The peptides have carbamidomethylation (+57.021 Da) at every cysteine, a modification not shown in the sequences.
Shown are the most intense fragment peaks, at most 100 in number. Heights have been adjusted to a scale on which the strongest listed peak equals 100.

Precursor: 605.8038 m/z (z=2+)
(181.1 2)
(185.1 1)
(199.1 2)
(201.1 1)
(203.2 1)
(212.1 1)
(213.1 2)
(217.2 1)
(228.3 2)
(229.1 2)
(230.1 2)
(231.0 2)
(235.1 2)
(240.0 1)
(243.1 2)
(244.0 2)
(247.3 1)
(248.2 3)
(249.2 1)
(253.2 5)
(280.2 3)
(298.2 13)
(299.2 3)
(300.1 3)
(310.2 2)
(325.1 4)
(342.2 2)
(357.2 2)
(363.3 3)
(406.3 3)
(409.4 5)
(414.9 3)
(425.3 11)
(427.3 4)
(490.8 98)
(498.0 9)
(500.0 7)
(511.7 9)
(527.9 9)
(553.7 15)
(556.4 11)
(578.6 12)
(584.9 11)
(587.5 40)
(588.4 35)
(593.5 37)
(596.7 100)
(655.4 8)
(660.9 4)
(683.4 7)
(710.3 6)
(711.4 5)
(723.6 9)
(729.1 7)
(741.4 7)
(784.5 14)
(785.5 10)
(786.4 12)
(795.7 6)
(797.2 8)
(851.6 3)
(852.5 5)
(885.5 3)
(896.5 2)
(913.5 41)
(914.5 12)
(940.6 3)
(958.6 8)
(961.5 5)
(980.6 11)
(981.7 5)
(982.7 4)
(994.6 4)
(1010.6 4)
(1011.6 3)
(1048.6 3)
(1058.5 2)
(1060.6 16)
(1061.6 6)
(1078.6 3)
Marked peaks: y2-H2O = 280.2, y2 = 298.2, y3-H2O = 409.4, b3 = 425.3, y3 = 427.3, y4 = 556.4, precursor-H2O++ = 596.7, b5 = 655.4, b6 = 784.5, y6 = 786.4, b7-NH3 = 896.5, b7 = 913.5, b7 isotope = 914.5, y8 = 1048.6, b8 = 1060.6, b8 isotope = 1061.6
Suggested sequence: R(+6.02)FDTEEEFK(+4.03)
Match probability: 99%
Close rivals: n/a
Elemental formula: C47[13C]6H73[2H]4N13O19
Error: +1.6 ppm
Share of listed intensity explained: 35%
Bond coverage: 6 of 8
Organism: Homo sapiens
Neutral mass: 1209.593 Da

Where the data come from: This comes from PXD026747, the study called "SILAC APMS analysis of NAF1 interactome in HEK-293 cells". Origin (species): Homo sapiens. Protein digestion was performed with trypsin. The data come from LTQ Orbitrap Elite. Fragment m/z values are accurate only to about 0.5.